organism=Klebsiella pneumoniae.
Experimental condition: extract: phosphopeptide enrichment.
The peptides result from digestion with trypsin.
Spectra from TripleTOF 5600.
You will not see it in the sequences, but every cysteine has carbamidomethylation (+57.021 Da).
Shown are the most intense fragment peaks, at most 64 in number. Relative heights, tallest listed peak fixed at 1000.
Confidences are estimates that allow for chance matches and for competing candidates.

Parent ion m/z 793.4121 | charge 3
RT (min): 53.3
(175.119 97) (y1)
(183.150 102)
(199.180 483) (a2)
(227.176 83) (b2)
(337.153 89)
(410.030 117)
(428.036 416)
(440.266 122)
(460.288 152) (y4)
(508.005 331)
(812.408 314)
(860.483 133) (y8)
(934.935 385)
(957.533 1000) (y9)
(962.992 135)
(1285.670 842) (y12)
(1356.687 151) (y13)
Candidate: LLNNSELTHAPCAPGTLETLAR (probable)
Elemental formula: C101H168N30O34S | Calculated monoisotopic mass: 2377.2060 Da | Precursor mass error: +3.6 ppm | Cleavages seen: 7 of 21